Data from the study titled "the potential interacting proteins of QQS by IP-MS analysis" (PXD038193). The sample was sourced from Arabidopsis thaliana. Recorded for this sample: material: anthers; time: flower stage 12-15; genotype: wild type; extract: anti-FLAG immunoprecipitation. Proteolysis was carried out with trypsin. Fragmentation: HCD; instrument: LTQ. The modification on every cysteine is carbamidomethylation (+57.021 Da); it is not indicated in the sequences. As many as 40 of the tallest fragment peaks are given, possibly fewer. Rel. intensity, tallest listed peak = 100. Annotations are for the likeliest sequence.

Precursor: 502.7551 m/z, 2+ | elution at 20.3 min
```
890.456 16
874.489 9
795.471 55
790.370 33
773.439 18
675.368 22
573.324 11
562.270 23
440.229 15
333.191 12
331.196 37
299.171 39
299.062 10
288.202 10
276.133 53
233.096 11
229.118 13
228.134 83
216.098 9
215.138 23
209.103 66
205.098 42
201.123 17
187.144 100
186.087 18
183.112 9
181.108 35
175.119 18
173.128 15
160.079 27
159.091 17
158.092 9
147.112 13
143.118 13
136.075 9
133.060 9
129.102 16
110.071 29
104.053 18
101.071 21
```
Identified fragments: y1 = 147.11; y2 = 333.19; y7 = 790.37; b2 = 215.14; y1-H2O = 129.10; a2 = 187.14; imm(W) = 159.09
Hits: {"TLAEDAAWK": 0.90}
Mods: none
Calculated mass: 1003.4975 Da
Bonds covered: 3 of 8
Residues the ladder does not order: T1-L2, A3-A7
Likely co-fragmented peptide: MTSILEPSK, 2+, precursor 503.26. Ions: b2 = 233.10; y3 = 331.20; y5 = 573.32; y7 = 773.44; y8 = 874.49